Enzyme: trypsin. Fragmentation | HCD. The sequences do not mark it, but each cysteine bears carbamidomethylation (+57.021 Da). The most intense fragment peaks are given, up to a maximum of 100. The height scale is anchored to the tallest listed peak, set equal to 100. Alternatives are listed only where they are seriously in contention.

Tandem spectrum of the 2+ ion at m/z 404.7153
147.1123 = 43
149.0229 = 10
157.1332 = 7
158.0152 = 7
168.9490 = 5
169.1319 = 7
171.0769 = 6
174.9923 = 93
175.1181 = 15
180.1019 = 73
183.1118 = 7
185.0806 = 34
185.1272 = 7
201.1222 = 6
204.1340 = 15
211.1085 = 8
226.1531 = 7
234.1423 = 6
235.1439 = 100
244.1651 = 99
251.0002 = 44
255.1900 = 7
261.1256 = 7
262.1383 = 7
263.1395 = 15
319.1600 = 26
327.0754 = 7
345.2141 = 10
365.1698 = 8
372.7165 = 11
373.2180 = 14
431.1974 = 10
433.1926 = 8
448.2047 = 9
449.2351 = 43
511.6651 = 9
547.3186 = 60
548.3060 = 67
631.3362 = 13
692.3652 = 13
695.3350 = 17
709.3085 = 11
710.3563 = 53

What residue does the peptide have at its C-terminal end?
Residue: lysine (K).

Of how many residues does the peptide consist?
Its length is 8 residues.

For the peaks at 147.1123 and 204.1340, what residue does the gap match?
The gap equals 57.0217 and corresponds to glycine (G), which has a residue mass of 57.0215.

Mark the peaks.
- y1, 147.1123
- y2, 204.1340
- b2, 261.1256
- parent-64(2+), 372.7165
- y5, 449.2351
- y6, 548.3060
- y7-64, 631.3362
- y7, 695.3350

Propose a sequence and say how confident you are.
LM[Oxidation]VSSAGK
Estimated confidence: 0.99

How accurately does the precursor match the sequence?
The calculated m/z comes out at 404.7153, for an error of 0.0 ppm.

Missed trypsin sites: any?
The peptide contains none.

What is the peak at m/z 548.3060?
It is y6 at m/z 548.3060: the last 6 residues (VSSAGK), charge 1+.

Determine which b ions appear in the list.
b2.